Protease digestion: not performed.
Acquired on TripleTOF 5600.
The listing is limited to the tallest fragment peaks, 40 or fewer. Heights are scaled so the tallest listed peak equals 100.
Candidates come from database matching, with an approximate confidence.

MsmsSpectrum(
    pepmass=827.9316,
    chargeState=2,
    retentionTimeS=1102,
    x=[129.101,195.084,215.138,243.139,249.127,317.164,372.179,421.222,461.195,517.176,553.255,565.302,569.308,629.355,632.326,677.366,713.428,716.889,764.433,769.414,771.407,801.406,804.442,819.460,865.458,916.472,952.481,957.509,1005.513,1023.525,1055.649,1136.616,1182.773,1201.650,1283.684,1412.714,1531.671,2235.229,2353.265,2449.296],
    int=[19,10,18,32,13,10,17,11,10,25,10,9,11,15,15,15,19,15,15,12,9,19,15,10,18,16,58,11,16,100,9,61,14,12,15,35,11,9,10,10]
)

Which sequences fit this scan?
LEEFLASTQRKEFG, probability 99%

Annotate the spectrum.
{"a2+": 215.138, "b2+": 243.139, "b3+": 372.179, "b5+": 632.326, "b12++": 716.889, "y6+": 764.433, "y13++": 771.407, "y7+": 865.458, "y8+": 952.481, "y9-H2O+": 1005.513, "y9+": 1023.525, "y10+": 1136.616, "y11+": 1283.684, "y12+": 1412.714}

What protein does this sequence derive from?
Nucleobindin-1 (NUCB1, Q02818), residues 314 to 327.

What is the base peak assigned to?
m/z 1023.525 is due to y9+, that is, the last 9 residues (ASTQRKEFG), charge 1+.

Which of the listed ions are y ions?
y6, y7, y8, y9, y10, y11, y12 and y13.